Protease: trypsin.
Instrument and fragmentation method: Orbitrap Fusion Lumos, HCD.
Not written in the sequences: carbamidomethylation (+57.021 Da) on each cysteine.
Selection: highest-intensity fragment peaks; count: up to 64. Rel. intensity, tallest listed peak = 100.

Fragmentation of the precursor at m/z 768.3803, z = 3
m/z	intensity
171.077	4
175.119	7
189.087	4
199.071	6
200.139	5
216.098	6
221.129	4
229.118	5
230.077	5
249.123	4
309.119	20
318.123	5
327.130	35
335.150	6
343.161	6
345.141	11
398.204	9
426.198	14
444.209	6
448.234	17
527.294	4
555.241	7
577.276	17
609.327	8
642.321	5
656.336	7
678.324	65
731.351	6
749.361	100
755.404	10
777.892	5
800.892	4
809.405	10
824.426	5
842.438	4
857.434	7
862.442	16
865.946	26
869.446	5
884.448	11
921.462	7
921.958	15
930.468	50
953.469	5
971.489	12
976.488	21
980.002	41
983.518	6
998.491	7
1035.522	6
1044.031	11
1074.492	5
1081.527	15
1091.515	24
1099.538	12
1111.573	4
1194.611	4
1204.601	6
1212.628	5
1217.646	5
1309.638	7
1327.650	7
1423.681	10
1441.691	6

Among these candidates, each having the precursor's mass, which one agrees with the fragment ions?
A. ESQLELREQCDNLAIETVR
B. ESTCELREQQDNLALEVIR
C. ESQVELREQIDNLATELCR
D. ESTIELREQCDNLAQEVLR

Candidate C: ESQVELREQIDNLATELCR. b and y ions matched in the spectrum: 4 for A, 2 for B, 24 for C and 2 for D.

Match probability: 99%
Assignments:
| m/z | ion |
|---|---|
| 175.119 | y1 |
| 189.087 | a2 |
| 199.071 | b2-H2O |
| 216.098 | internal-SQ |
| 229.118 | internal-VE |
| 230.077 | internal-DN |
| 318.123 | y2-NH3 |
| 327.130 | b3-H2O |
| 335.150 | y2 |
| 343.161 | internal-IDN |
| 345.141 | b3 |
| 426.198 | b4-H2O |
| 444.209 | b4 |
| 448.234 | y3 |
| 527.294 | internal-LREQ |
| 555.241 | b5-H2O |
| 577.276 | y4 |
| 678.324 | y5 |
| 731.351 | y12^2 |
| 749.361 | y6 |
| 777.892 | b13^2 |
| 800.892 | y13-NH3^2 |
| 809.405 | y13^2 |
| 824.426 | b7-H2O |
| 842.438 | b7 |
| 857.434 | y14-NH3^2 |
| 862.442 | y7 |
| 865.946 | y14^2 |
| 921.462 | y15-H2O^2 |
| 921.958 | y15-NH3^2 |
| 930.468 | y15^2 |
| 953.469 | b8-H2O |
| 976.488 | y8 |
| 980.002 | y16^2 |
| 1035.522 | y17-NH3^2 |
| 1044.031 | y17^2 |
| 1074.492 | y9-NH3 |
| 1081.527 | b9-H2O |
| 1091.515 | y9 |
| 1099.538 | b9 |
| 1194.611 | b10-H2O |
| 1204.601 | y10 |
| 1212.628 | b10 |
| 1309.638 | b11-H2O |
| 1327.650 | b11 |
| 1423.681 | b12-H2O |
| 1441.691 | b12 |